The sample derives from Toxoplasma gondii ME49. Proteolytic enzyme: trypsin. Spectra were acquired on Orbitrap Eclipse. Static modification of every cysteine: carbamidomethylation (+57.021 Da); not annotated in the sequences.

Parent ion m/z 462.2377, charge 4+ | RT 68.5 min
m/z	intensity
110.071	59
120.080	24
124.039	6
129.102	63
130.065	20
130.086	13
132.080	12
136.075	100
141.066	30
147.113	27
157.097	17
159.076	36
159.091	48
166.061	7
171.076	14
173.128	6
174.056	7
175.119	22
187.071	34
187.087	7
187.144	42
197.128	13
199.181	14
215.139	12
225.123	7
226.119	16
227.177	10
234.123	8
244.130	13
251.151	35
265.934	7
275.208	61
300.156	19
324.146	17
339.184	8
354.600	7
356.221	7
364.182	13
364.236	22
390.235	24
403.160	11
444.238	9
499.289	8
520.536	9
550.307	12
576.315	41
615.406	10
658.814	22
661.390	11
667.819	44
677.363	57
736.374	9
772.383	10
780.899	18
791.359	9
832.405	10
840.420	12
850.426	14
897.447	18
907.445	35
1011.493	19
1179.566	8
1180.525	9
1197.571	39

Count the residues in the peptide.
15 residues in total.

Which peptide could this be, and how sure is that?
1. VGELLHWNGYTWDKK - 99%

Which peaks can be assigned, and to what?
Imm-H (110.071) | a2 (129.102) | y1-NH3 (130.086) | Imm-Y (136.075) | y1 (147.113) | b2 (157.097) | internal GE-CO (159.076) | Imm-W (159.091) | internal GE (187.071) | internal LL-CO (199.181) | internal LL (227.177) | internal DK (244.130) | internal LH (251.151) | y2 (275.208) | internal GEL (300.156) | internal HW (324.146) | y5++ (339.184) | internal ELL (356.221) | internal LLH (364.236) | y3 (390.235) | internal TWD (403.160) | y4 (576.315) | y10-H2O++ (658.814) | y10++ (667.819) | y5 (677.363) | y12-NH3++ (772.383) | y12++ (780.899) | y6 (840.420) | y7 (897.447) | y8 (1011.493) | y9-H2O (1179.566) | y9 (1197.571)

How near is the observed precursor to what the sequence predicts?
Calc. m/z 462.2375, error +0.4 ppm.

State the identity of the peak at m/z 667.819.
That's y10++ at m/z 667.819, in other words the last 10 residues (HWNGYTWDKK), charge 2+.

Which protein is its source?
Uncharacterized protein (TGME49_232130, A0A125YLA3), residues 302 to 316.